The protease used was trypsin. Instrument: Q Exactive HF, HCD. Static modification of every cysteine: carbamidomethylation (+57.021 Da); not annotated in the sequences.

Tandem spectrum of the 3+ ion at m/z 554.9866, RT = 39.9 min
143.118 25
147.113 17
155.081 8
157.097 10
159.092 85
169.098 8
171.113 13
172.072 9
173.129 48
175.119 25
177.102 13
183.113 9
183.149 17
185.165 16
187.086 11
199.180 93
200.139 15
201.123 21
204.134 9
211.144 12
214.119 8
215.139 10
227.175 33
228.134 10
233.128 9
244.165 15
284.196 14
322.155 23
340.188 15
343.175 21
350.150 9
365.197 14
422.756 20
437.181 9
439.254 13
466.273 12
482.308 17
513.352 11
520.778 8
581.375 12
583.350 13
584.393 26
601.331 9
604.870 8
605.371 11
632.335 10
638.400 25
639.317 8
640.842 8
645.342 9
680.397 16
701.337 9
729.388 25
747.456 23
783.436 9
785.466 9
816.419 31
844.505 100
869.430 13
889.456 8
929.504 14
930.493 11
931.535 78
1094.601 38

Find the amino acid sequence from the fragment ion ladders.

The precursor's neutral mass is 1661.938 Da, given m/z 554.9866 and charge 3+.

Start at 19.018 (water plus a proton) and follow the y series from the C-terminus:
y1 147.113: +128.095 = K
y2 244.165: +97.052 = P
y4 513.352: +269.187 = a gap that fits L/I + R (order open)
y5 584.393: +71.041 = A
y6 747.456: +163.063 = Y
y7 844.505: +97.049 = P
y8 931.535: +87.030 = S
y9 1094.601: +163.066 = Y
From: last y ion; to: whole peptide (MH+); difference: 568.34 = a stretch of undetermined residues

b series read N-terminus first; origin at a proton (1.007):
b2 227.175: +226.168 = perhaps L/I + L/I
b3 284.196: +57.021 = G

Between the cleavages of b 284.196 and y 1094.601, by the precursor mass: 285.16 = a gap that fits E + R, or V + W (order open)

Reading, N- to C-terminus: [226.168 Da]G[285.16 Da]YSPYA[269.187 Da]PK (unresolved stretches are given as masses).

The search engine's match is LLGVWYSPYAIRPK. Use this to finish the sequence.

The gap of 226.168 is LL, calculated 226.168.
The gap of 285.16 is VW, calculated 285.148.
The gap of 269.187 is IR, calculated 269.185.
Whole peptide: calculated 1661.929 Da, measured 1661.938.

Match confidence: secure, 99%
Assigned peaks:
int LG-CO	143.118
y1	147.113
int GV	157.097
imm W	159.092
int LG	171.113
a2	199.180
b2	227.175
y2	244.165
b3	284.196
int WY-CO	322.155
int GVW	343.175
int WY	350.150
y7^2	422.756
int WYS	437.181
y8^2	466.273
y4	513.352
y5	584.393
y10-NH3^2	632.335
y10^2	640.842
y6	747.456
y7	844.505
y8	931.535
y9	1094.601